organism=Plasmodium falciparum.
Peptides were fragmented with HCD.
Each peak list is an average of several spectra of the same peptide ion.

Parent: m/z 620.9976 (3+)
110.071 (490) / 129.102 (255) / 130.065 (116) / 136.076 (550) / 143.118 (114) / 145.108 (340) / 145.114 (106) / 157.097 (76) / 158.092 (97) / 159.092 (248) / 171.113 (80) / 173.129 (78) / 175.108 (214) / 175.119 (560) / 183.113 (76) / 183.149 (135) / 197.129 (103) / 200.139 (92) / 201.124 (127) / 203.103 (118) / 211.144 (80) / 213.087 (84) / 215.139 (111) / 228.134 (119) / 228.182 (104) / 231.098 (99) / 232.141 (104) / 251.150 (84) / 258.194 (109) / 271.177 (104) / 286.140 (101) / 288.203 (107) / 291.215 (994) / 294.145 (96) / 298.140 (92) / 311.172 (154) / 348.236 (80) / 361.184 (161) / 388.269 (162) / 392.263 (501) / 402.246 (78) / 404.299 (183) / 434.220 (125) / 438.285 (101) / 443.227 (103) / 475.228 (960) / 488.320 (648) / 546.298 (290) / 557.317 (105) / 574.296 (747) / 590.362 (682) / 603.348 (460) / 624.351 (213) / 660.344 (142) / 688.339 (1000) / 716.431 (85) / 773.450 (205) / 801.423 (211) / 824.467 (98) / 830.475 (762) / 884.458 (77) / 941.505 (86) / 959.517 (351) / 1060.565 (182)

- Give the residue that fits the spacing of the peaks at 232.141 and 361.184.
  Subtraction gives 129.043, which matches the residue mass of glutamate (E) (129.043).

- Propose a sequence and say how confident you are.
    (itraq4)-SENVNLTEGGIDSLIR (prob. 99%)

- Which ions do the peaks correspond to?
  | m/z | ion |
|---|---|
| 175.119 | y1 |
| 288.203 | y2 |
| 488.320 | y4 |
| 603.348 | y5 |
| 716.431 | y6 |
| 773.450 | y7 |
| 830.475 | y8 |
| 959.517 | y9 |
| 1060.565 | y10 |
| 232.141 | b1 |
| 361.184 | b2 |
| 475.228 | b3 |
| 574.296 | b4 |
| 688.339 | b5 |
| 801.423 | b6 |
| 158.092 | y1-NH3 |
| 271.177 | y2-NH3 |
| 941.505 | y9-H2O |
| 884.458 | b7-H2O |
| 546.298 | a4 |
| 660.344 | a5 |
| 143.118 | internal GI-CO |
| 171.113 | internal GI |
| 173.129 | internal SL-CO |
| 183.113 | internal SL-H2O |
| 197.129 | internal LT-H2O |
| 200.139 | internal NL-CO |
| 201.124 | internal SL |
| 203.103 | internal TE-CO |
| 213.087 | internal TE-H2O |
| 215.139 | internal LT |
| 228.134 | internal NL |
| 231.098 | internal TE |
| 286.140 | internal GID |
| 145.108 | whole tag |

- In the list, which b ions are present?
  b1, b2, b3, b4, b5 and b6.

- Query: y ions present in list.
  y1, y2, y4, y5, y6, y7, y8, y9 and y10.

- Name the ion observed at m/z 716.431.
  m/z 716.431, ion y6, the last 6 residues (IDSLIR), charge 1+.